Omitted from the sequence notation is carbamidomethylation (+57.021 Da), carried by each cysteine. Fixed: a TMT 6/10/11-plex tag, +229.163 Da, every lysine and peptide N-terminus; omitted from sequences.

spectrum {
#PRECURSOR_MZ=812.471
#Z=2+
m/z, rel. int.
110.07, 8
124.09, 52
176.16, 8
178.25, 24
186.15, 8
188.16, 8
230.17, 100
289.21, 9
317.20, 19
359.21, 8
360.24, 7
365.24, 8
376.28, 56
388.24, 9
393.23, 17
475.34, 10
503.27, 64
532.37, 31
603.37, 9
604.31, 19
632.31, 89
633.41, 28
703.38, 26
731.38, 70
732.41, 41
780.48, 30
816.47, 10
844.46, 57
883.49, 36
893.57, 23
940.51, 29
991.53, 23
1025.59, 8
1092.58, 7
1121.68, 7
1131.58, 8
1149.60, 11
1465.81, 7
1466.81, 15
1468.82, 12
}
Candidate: SADEVLFTGVK (very strong)
Modified residues: only the fixed ones | Formula: C68[13C]8H124N14[15N]2O22 | Matched intensity: 71% | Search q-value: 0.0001 | Protein match: Sorting nexin-5 (SNX5, Q9Y5X3) | Location: 193-203 | Species: Homo sapiens | Measured neutral mass: 1622.927 Da | Residues the ladder does not order: none
Peak identities:
230.17 → tag ion
289.21 → a1
317.20 → b1
360.24 → a2
376.28 → y1
388.24 → b2
475.34 → y2
503.27 → b3
532.37 → y3
604.31 → a4
632.31 → b4
633.41 → y4
703.38 → a5
731.38 → b5
780.48 → y5
816.47 → a6
844.46 → b6
893.57 → y6
991.53 → b7
1092.58 → b8
1121.68 → y8
1131.58 → b9-H2O
1149.60 → b9

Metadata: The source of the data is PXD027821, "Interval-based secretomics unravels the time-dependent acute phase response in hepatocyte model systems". The biological source of the sample is Homo sapiens. The sample: material: secretome (cell culture supernatant). Protein cleavage by trypsin. Instrument = Q Exactive.